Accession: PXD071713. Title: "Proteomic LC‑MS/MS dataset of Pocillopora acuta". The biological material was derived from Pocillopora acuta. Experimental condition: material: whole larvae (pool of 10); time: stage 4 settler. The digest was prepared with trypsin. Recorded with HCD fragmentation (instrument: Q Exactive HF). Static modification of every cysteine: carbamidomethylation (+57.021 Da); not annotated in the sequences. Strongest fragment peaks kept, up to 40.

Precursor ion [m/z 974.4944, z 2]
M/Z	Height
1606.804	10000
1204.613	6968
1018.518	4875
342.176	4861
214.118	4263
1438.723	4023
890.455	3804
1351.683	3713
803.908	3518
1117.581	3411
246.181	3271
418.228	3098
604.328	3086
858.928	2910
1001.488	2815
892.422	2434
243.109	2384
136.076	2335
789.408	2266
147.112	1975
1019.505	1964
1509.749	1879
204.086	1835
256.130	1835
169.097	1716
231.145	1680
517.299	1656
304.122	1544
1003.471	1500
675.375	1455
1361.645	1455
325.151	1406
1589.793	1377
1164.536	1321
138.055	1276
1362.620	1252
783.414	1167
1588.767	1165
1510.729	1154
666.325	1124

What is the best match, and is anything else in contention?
{"VNQPASFSVQTNASVGDVK": 0.99}

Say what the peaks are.
147.112 → y1
169.097 → internal PA
214.118 → b2
243.109 → internal NQ
246.181 → y2
256.130 → internal PAS
325.151 → b3-17
342.176 → b3
418.228 → y4
517.299 → y5
604.328 → y6
789.408 → y8
803.908 → y16^2+
858.928 → y17-18^2+
890.455 → y9
1001.488 → y10-17
1018.518 → y10
1117.581 → y11
1204.613 → y12
1351.683 → y13
1438.723 → y14
1509.749 → y15
1606.804 → y16

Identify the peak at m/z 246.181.
Identity of m/z 246.181: y2 - the last 2 residues (VK), charge 1+.

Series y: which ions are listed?
y1, y2, y4, y5, y6, y8, y9, y10, y11, y12, y13, y14, y15 and y16.

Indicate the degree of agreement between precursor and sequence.
Theoretical m/z = 974.4922, thus error = +2.3 ppm.